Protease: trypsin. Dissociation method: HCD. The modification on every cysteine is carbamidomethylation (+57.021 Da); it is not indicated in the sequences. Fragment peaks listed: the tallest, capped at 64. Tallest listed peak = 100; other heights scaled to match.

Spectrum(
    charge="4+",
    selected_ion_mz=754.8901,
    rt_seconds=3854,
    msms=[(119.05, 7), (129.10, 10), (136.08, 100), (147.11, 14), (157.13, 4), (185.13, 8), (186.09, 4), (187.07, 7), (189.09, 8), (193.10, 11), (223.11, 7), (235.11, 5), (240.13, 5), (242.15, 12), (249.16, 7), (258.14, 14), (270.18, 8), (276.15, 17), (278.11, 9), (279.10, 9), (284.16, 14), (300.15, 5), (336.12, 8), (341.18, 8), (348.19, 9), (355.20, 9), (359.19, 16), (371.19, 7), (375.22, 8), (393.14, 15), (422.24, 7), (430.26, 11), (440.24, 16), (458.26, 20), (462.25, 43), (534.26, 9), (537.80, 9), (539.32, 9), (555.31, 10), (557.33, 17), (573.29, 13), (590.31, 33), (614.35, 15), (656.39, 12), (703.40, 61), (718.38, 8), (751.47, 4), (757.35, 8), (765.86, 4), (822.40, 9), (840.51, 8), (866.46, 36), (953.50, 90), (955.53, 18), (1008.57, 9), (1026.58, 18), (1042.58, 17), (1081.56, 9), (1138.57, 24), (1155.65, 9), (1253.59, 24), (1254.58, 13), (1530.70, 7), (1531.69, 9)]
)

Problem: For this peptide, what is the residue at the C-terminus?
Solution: Lysine, written K.

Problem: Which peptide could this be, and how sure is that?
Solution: STLGVVVLAGELYALGGYDGQSYLQSVEK
How sure: 99%

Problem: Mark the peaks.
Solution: y1-H2O (129.10) | imm(Y) (136.08) | y1 (147.11) | internal LA-CO (157.13) | internal LA (185.13) | internal GQ (186.09) | internal GE (187.07) | b2 (189.09) | internal YA (235.11) | internal LQ (242.15) | y2-H2O (258.14) | internal LGV (270.18) | y2 (276.15) | internal GGY (278.11) | internal YD (279.10) | b3-H2O (284.16) | internal GEL (300.15) | internal GYD (336.12) | b4-H2O (341.18) | internal LYA (348.19) | b4 (359.19) | internal LAGE (371.19) | y3 (375.22) | internal GGYD (393.14) | a5 (430.26) | b5-H2O (440.24) | b5 (458.26) | y4 (462.25) | b6-H2O (539.32) | b6 (557.33) | y5-NH3 (573.29) | y5 (590.31) | b7 (656.39) | y6 (703.40) | b8-H2O (751.47) | y14-NH3 2+ (757.35) | y14 2+ (765.86) | y15 2+ (822.40) | b9 (840.51) | y7 (866.46) | y8 (953.50) | b11-H2O (1008.57) | b11 (1026.58) | y9 (1081.56) | y10 (1138.57) | y11 (1253.59) | y14 (1530.70) | y14 isotope (1531.69)

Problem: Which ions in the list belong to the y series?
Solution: y1, y2, y3, y4, y5, y6, y7, y8, y9, y10, y11, y14 and y15.